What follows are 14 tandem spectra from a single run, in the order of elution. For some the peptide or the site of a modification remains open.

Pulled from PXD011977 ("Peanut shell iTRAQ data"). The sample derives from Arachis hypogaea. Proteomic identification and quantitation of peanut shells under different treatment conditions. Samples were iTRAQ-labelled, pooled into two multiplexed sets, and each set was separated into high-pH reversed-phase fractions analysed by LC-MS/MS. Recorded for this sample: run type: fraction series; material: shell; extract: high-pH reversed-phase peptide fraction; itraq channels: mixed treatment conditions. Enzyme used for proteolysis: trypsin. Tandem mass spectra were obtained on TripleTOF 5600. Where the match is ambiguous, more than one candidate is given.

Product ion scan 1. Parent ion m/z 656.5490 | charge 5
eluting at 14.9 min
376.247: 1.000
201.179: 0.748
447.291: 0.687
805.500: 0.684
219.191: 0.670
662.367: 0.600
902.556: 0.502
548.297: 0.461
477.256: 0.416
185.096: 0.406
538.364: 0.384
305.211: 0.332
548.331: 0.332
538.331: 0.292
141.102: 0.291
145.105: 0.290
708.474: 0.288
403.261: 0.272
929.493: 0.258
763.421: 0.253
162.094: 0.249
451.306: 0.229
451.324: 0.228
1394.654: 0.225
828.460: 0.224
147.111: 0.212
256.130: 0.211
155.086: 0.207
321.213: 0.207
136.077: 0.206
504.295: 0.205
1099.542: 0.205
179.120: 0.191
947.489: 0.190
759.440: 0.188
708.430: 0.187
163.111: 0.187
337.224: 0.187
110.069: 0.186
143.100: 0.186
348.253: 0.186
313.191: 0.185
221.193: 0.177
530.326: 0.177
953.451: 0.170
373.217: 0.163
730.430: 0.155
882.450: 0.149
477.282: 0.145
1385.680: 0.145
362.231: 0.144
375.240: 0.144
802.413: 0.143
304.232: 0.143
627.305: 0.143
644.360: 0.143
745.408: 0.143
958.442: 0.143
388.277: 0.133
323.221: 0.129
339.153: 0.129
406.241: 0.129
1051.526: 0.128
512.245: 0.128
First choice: [iTRAQ8plex]-AATNTTTPASYPRPSPPSTSSPPGISK[iTRAQ8plex]
Confidence: fairly high, 90%
Cleavages seen: 9 of 26
Measured neutral mass: 3277.709 Da
Specificity: one end was not made by the enzyme
Ion assignments: 451.324 y1 +K[iTRAQ8plex]; 805.500 y5; 403.261 y5^2; 902.556 y6 +P; 376.247 b1 +[iTRAQ8plex]-A; 447.291 b2 +A; 548.331 b3 +T; 662.367 b4 +N; 763.421 b5 +T; 1051.526 b18^2; 530.326 b3-H2O; 644.360 b4-H2O; 745.408 b5-H2O; 947.489 b7-H2O; 348.253 a1; 256.130 internal PAS; 136.077 Y immonium; 305.211 tag ion

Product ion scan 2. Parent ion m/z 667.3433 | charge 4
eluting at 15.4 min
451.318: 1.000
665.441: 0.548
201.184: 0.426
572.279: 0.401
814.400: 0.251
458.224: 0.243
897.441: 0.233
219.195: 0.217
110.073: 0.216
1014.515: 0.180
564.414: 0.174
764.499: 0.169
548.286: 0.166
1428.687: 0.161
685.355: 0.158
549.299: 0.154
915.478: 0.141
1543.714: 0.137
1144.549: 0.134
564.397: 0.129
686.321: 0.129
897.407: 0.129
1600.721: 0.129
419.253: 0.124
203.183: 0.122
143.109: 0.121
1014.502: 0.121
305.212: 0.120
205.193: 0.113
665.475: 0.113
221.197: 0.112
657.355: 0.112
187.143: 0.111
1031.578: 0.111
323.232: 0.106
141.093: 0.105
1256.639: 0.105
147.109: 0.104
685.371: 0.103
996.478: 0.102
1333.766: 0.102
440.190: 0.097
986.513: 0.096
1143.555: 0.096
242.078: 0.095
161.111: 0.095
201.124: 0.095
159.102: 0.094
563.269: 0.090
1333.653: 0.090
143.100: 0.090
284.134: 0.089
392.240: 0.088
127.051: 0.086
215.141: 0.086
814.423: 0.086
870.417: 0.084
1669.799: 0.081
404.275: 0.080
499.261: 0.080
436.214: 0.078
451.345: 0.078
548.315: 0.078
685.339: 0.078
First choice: [iTRAQ8plex]-NEHETVELDGN[Deamidated]GSSQVTLK[iTRAQ8plex]
Confidence: medium, 75%
Alternative assignments: [iTRAQ8plex]-NEHETVELDGNGSSQVTLK[iTRAQ8plex] via the M+1 peak (very low, 15%)
Either deamidation, or the instrument picked a heavier isotope.
Measured neutral mass: 2665.344 Da
Ion assignments, assuming the first: 451.318 y1 +K[iTRAQ8plex]; 564.397 y2 +L; 665.441 y3 +T; 419.253 b1 +[iTRAQ8plex]-N; 685.355 b3 +EH; 814.400 b4 +E; 458.224 b5^2 +T; 1014.515 b6 +V; 1143.555 b7 +E; 572.279 b7^2; 1256.639 b8 +L; 1428.687 b10 +DG; 1543.714 b11 +N[Deamidated]; 1600.721 b12 +G; 897.441 b5-H2O; 563.269 b7-H2O^2; 657.355 a3; 986.513 a6; 201.124 internal TV; 110.073 H immonium; 305.212 tag ion; 1144.549 b7 13C

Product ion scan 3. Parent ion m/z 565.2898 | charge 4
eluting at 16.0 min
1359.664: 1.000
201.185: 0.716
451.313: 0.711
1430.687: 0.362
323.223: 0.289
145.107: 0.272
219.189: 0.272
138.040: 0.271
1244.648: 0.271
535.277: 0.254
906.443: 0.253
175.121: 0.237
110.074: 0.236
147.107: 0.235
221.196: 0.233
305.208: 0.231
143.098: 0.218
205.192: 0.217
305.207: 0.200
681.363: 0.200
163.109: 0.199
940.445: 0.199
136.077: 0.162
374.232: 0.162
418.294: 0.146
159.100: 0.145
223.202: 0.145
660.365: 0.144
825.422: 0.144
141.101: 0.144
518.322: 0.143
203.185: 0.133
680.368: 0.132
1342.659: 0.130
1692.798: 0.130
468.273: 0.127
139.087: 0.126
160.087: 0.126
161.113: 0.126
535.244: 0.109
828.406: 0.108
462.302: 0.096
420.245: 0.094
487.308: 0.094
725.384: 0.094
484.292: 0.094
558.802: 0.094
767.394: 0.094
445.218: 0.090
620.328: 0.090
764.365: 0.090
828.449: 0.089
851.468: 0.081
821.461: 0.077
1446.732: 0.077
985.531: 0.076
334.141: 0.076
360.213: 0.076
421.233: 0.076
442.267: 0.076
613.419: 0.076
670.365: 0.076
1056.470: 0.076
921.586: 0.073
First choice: [iTRAQ8plex]-DNTN[Deamidated]RPIQDAFDDK[iTRAQ8plex]
Confidence: low, 55%
Alternative assignments: [iTRAQ8plex]-DN[Deamidated]TNRPIQDAFDDK[iTRAQ8plex] (low, 40%)
The peaks do not settle the modification site.
Measured neutral mass: 2257.130 Da
Ion assignments, assuming the first: 451.313 y1 +K[iTRAQ8plex]; 681.363 y3 +DD; 828.449 y4 +F; 420.245 b1 +[iTRAQ8plex]-D; 906.443 b5; 558.802 b7^2 +PI; 1244.648 b8 +Q; 1359.664 b9 +D; 1430.687 b10 +A; 1692.798 b12 +FD; 445.218 b5-NH3^2; 1342.659 b9-NH3; 305.208 tag ion

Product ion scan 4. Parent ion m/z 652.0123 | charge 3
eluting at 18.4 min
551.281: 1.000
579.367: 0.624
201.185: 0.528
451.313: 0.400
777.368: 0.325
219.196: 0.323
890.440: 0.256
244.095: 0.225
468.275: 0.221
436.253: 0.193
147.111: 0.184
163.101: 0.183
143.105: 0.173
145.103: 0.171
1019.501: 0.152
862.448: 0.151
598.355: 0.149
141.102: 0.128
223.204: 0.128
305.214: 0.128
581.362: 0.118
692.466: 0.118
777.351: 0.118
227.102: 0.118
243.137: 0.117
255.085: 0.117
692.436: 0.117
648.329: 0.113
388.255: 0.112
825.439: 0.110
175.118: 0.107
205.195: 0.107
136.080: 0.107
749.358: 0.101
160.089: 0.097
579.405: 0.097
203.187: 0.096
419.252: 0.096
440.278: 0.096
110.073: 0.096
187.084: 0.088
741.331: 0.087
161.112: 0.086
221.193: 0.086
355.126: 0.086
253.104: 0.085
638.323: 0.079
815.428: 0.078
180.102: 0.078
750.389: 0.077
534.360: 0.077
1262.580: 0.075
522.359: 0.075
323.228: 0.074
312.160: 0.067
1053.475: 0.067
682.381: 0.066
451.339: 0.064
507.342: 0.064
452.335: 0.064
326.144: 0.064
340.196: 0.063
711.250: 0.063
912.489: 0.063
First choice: [iTRAQ8plex]-MDPELEN[Deamidated]QIGAK[iTRAQ8plex]
Confidence: medium, 65%
Alternative assignments: [iTRAQ8plex]-MDPELENQ[Deamidated]IGAK[iTRAQ8plex] (very low, 25%); [iTRAQ8plex]-MDPELENQIGAK[iTRAQ8plex] via the M+1 peak (very low, 5%)
Organism: Arachis hypogaea
Measured neutral mass: 1953.015 Da
Ion assignments, assuming the first: 451.313 y1 +K[iTRAQ8plex]; 522.359 y2 +A; 579.367 y3 +G; 692.466 y4 +I; 468.275 y6^2 +N[Deamidated]Q; 436.253 b1 +[iTRAQ8plex]-M; 551.281 b2 +D; 648.329 b3 +P; 777.368 b4 +E; 1019.501 b6 +LE; 1262.580 b8 +N[Deamidated]Q; 305.214 tag ion

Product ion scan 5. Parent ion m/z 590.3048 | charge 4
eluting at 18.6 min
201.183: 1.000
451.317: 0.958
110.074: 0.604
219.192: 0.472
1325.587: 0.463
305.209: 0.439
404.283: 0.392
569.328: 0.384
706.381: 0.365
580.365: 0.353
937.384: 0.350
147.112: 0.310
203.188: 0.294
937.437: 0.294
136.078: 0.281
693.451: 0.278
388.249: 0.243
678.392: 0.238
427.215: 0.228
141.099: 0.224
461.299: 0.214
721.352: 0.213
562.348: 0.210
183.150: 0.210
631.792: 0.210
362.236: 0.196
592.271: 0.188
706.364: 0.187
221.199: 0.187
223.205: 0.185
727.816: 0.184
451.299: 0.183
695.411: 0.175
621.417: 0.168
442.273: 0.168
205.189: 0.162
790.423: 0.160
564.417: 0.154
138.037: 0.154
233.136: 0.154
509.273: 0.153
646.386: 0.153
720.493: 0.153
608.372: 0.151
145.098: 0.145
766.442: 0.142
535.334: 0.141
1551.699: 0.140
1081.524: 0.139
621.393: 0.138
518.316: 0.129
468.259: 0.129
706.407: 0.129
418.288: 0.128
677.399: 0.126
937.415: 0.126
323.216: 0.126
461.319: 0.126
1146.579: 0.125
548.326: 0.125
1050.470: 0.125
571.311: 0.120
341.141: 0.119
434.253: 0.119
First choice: [iTRAQ8plex]-TYHM[Oxidation]IDEDEPILEK[iTRAQ8plex] via the M+1 peak
Confidence: high, 99%
Cleavages seen: 10 of 13
Measured neutral mass: 2357.190 Da (M+1 peak)
Ion assignments: 451.317 y1 +K[iTRAQ8plex]; 580.365 y2 +E; 693.451 y3 +L; 569.328 b2 +[iTRAQ8plex]-TY; 706.381 b3 +H; 427.215 b4^2 +M[Oxidation]; 1081.524 b6 +ID; 1325.587 b8 +ED; 727.816 b9^2 +E; 1551.699 b10 +P; 562.348 y2-H2O; 1146.579 b7-CH4SO; 678.392 a3; 110.074 H immonium; 136.078 Y immonium

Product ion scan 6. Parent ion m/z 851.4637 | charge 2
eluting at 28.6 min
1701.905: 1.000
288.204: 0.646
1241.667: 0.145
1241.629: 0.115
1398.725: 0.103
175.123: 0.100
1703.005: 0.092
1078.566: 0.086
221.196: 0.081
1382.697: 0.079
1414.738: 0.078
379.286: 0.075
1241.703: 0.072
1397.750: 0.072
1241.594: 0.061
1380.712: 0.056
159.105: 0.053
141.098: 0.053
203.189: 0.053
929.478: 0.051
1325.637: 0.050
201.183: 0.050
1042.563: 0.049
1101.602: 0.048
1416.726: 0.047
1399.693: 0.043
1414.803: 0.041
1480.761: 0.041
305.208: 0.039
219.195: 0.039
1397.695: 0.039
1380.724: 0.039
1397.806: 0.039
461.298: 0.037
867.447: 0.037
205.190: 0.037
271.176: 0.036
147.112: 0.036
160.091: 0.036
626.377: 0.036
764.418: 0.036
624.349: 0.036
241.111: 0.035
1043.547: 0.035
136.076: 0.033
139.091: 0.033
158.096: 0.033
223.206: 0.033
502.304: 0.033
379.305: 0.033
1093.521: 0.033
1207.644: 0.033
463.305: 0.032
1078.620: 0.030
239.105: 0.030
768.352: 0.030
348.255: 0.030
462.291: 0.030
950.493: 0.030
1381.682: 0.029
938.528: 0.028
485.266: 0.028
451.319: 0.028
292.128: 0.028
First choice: [iTRAQ8plex]-RYQVSYVVDLR
Confidence: fairly high, 95%
Cleavages seen: 5 of 10
Measured neutral mass: 1700.913 Da
Specificity: one end was not made by the enzyme
Ion assignments: 288.204 y2 +LR; 502.304 y4 +VD; 764.418 y6 +YV; 1241.667 y10; 938.528 b5; 1101.602 b6 +Y; 1414.738 b9 +VVD; 158.096 y1-NH3; 271.176 y2-NH3; 485.266 y4-NH3; 1397.750 b9-NH3; 136.076 Y immonium

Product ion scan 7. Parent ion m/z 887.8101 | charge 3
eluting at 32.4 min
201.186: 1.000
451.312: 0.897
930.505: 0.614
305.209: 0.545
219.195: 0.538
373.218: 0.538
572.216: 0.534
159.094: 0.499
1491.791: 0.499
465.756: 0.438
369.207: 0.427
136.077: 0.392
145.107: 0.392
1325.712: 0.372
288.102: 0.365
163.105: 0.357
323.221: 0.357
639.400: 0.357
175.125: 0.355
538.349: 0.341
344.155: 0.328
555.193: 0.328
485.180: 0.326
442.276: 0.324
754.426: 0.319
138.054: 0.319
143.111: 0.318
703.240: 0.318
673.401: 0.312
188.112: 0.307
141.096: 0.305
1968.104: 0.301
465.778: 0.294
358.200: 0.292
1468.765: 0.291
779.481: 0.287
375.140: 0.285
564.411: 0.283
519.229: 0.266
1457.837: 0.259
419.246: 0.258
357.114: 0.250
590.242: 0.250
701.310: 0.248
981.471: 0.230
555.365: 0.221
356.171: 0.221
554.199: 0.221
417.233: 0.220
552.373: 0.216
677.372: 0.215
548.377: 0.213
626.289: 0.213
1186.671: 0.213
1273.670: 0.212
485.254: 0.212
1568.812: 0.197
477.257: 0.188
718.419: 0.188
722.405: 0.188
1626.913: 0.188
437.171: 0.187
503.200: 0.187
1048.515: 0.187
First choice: [iTRAQ8plex]-AWRPN[Deamidated]SLITLSAEYDSTK[iTRAQ8plex]
Confidence: medium, 65%
Alternative assignments: something unlisted (very low, 35%)
Measured neutral mass: 2660.408 Da
Ion assignments: 451.312 y1 +K[iTRAQ8plex]; 552.373 y2 +T; 639.400 y3 +S; 754.426 y4 +D; 718.419 b3 +[iTRAQ8plex]-AWR; 930.505 b5 +PN[Deamidated]; 465.756 b5^2; 1457.837 b10; 369.207 y4-NH3^2; 1626.913 y12-H2O; 136.077 Y immonium; 159.094 W immonium; 305.209 tag ion

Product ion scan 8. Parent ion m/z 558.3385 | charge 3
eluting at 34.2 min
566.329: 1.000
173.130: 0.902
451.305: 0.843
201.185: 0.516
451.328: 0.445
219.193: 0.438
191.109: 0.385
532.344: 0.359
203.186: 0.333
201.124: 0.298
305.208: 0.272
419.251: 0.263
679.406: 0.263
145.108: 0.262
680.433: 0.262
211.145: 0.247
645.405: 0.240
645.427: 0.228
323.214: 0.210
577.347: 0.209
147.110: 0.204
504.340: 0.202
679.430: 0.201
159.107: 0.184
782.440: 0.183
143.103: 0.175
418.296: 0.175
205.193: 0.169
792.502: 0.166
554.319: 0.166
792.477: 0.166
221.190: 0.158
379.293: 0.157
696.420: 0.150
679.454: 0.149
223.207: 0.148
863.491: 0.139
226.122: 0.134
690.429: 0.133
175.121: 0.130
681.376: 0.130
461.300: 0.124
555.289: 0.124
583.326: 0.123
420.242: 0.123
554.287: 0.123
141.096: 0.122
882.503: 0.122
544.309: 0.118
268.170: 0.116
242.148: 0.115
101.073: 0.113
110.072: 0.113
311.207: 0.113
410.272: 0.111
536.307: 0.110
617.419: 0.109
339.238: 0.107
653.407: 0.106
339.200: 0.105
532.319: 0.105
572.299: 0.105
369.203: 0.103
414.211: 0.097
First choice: TVSGVAGPLVILDK[iTRAQ8plex]
Confidence: low, 55%
Alternative assignments: something unlisted (low, 45%)
Measured neutral mass: 1671.994 Da
Ion assignments: 679.430 y3 +LDK[iTRAQ8plex]; 792.502 y4 +I; 201.124 b2 +TV; 572.299 b7; 782.440 b9 +PL; 554.287 b7-H2O; 863.491 b10-H2O; 173.130 a2; 544.309 a7

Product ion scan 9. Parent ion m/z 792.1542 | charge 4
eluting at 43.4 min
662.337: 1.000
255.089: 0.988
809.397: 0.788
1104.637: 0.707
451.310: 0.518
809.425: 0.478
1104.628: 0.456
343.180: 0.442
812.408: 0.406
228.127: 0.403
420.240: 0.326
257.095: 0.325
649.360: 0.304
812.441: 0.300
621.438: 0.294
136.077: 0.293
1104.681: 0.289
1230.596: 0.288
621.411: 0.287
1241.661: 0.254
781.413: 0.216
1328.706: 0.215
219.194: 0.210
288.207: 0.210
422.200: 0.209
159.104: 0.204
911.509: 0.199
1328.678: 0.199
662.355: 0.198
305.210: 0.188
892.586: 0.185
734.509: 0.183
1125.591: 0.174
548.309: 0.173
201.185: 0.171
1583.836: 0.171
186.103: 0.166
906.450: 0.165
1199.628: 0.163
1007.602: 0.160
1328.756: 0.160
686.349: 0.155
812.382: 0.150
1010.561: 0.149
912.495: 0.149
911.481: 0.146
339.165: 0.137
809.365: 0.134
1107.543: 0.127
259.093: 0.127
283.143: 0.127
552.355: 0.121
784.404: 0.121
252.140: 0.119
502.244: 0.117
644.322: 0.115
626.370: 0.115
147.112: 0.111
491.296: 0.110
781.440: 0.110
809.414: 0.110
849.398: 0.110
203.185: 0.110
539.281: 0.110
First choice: [iTRAQ8plex]-DQNFPPGSTVFYEQFPN[Deamidated]GTLGLK[iTRAQ8plex]
Confidence: fairly high, 90%
Cleavages seen: 10 of 22
Measured neutral mass: 3164.588 Da
Ion assignments: 451.310 y1 +K[iTRAQ8plex]; 734.509 y4 +LGL; 892.586 y6 +GT; 1007.602 y7 +N[Deamidated]; 1104.637 y8 +P; 626.370 y9^2 +F; 420.240 b1 +[iTRAQ8plex]-D; 662.337 b3 +QN; 809.414 b4 +F; 906.450 b5 +P; 644.322 b3-H2O; 1230.596 b9-H2O; 781.413 a4; 339.165 internal PPGS; 539.281 internal PPGSTV; 136.077 Y immonium; 305.210 tag ion

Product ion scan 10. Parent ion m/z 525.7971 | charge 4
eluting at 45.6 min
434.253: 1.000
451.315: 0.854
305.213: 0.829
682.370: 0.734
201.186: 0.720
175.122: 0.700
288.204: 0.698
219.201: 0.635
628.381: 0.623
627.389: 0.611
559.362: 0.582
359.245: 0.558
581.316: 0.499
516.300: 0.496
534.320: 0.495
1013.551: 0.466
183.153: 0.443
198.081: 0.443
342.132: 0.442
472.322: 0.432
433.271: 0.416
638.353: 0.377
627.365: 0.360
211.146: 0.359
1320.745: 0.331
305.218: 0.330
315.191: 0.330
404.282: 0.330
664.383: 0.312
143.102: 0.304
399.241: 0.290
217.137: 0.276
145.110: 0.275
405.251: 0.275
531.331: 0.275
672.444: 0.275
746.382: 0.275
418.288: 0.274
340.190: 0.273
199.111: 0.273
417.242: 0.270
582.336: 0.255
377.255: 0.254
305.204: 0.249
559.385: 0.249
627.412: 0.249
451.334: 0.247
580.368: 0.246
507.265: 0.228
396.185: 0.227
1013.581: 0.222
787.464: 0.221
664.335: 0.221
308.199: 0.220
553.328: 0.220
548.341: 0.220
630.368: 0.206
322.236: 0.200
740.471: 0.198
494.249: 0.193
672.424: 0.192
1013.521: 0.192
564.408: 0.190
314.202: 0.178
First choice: [iTRAQ8plex]-EFTPPPIPEDLSIAIR via the M+1 peak
Confidence: high, 99%
Cleavages seen: 12 of 15
Measured neutral mass: 2099.159 Da (M+1 peak)
Ion assignments: 175.122 y1 +R; 288.204 y2 +I; 359.245 y3 +A; 472.322 y4 +I; 559.362 y5 +S; 672.444 y6 +L; 787.464 y7 +D; 1013.551 y9 +PE; 1320.745 y12 +PPI; 434.253 b1 +[iTRAQ8plex]-E; 581.316 b2 +F; 682.370 b3 +T; 553.328 a2; 405.251 internal PPPI; 305.213 tag ion

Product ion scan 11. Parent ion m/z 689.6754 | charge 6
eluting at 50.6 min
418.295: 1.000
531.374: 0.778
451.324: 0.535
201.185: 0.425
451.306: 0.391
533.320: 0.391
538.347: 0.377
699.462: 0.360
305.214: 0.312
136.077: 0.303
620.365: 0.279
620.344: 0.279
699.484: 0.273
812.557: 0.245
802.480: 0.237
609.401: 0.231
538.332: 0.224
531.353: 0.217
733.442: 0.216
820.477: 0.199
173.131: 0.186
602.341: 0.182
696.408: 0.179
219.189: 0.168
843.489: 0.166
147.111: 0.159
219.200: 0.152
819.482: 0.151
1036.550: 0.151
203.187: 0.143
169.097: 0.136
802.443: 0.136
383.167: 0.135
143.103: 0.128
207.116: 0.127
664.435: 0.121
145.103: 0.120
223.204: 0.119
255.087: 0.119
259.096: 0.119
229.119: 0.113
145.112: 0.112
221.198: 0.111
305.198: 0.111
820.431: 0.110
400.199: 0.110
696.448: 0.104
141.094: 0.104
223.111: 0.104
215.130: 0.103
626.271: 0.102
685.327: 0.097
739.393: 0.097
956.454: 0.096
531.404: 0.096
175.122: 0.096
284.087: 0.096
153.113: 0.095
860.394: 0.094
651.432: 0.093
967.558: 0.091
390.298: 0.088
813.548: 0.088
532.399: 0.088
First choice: [iTRAQ8plex]-LDSLSFSYNNFEQDDERNLILQGDATFSASK[iTRAQ8plex]
Confidence: fairly high, 90%
Cleavages seen: 11 of 30
Measured neutral mass: 4132.009 Da
Specificity: one end was not made by the enzyme
Ion assignments: 451.324 y1 +K[iTRAQ8plex]; 538.347 y2 +S; 305.198 y3^2 +A; 696.408 y4 +S; 843.489 y5 +F; 418.295 b1 +[iTRAQ8plex]-L; 533.320 b2 +D; 620.365 b3 +S; 733.442 b4 +L; 820.477 b5 +S; 967.558 b6 +F; 602.341 b3-H2O; 1036.550 b7-H2O; 390.298 a1; 136.077 Y immonium; 305.214 tag ion

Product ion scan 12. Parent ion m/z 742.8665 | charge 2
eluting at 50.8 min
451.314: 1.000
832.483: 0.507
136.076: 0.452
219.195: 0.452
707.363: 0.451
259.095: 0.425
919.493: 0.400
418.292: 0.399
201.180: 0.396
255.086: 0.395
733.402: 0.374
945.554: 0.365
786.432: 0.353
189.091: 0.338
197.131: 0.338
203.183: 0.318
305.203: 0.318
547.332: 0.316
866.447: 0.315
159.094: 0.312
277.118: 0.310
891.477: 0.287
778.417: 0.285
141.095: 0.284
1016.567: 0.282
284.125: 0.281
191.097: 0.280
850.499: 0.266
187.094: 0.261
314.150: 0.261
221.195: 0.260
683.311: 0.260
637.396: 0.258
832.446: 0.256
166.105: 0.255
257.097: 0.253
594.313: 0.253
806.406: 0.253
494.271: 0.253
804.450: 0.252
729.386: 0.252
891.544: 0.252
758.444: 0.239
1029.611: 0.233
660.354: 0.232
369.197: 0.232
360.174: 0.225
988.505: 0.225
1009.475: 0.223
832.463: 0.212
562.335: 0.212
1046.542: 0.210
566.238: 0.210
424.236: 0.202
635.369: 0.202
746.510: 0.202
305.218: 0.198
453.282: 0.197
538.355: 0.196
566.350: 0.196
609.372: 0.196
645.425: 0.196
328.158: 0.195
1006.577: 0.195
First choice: unknown
Measured neutral mass: 1483.718 Da

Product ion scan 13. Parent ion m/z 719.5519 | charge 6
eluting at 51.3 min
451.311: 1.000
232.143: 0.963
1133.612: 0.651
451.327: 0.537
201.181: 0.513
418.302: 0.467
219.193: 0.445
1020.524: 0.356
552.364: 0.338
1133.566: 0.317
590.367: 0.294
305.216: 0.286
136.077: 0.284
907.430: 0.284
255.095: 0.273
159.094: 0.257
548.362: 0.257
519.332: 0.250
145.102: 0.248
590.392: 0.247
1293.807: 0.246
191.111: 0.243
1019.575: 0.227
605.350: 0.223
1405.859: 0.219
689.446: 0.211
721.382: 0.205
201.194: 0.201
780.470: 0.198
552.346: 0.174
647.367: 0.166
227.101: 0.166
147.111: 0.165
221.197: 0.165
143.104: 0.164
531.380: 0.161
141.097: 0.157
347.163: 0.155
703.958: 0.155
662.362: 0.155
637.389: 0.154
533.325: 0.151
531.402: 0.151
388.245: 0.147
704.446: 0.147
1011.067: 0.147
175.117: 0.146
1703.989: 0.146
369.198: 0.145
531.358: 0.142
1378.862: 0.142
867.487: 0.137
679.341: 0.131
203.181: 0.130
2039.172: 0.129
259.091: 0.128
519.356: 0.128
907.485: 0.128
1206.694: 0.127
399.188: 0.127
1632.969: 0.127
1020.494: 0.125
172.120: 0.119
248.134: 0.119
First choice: [iTRAQ8plex]-TIAVGDK[iTRAQ8plex]LPEATFSYLDDAGEVQTTTISDLTK[iTRAQ8plex]
Confidence: fairly high, 85%
Alternative assignments: something unlisted (very low, 15%)
Cleavages seen: 10 of 31
Measured neutral mass: 4311.268 Da
Specificity: one end was not made by the enzyme
Ion assignments: 451.311 y1 +K[iTRAQ8plex]; 552.364 y2 +T; 780.470 y4 +DL; 590.392 b3 +[iTRAQ8plex]-TIA; 689.446 b4 +V; 1293.807 b7 +GDK[iTRAQ8plex]; 703.958 b8^2 +L; 1632.969 b10 +PE; 1703.989 b11 +A; 2039.172 b14 +TFS; 1011.067 b14-H2O^2; 399.188 internal PEAT; 605.350 internal GDK[iTRAQ8plex]; 136.077 Y immonium

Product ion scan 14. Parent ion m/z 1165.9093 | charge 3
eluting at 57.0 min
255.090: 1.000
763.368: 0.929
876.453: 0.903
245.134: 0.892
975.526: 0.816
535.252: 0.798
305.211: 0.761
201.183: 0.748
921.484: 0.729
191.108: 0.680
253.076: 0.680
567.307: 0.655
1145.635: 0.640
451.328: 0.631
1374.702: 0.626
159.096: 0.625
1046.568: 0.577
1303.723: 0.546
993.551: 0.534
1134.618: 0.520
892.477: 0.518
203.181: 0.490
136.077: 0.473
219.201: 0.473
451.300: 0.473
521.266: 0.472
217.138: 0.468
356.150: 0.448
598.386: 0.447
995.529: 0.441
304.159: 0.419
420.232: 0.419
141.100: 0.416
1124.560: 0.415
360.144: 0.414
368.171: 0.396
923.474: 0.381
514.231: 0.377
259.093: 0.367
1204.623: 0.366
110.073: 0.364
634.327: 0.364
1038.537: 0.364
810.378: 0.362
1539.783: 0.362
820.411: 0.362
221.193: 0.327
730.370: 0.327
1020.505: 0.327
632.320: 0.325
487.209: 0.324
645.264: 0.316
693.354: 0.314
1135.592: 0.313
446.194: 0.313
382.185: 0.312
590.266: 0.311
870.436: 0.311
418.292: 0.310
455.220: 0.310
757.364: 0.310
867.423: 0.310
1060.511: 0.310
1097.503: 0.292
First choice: [iTRAQ8plex]-IEAEELSLDSSEIVITSTRQEIEEQWR via the M+1 peak
Confidence: very low, 25%
Alternative assignments: [iTRAQ8plex]-GASQSQSATSATTTRPGVMAPRGSAAATAGMRR (very low, 20%); [iTRAQ8plex]-IEAEELSLDSSEIVITSTRQ[Deamidated]EIEEQWR (very low, 10%); [iTRAQ8plex]-IEAEELSLDSSEIVITSTRQEIEEQ[Deamidated]WR (very low, 10%); something unlisted (very low, 35%)
Measured neutral mass: 3494.706 Da (M+1 peak)
Ion assignments, assuming the first: 245.134 y3^2 +QWR; 1374.702 y10; 418.292 b1 +[iTRAQ8plex]-I; 876.453 b5; 305.211 tag ion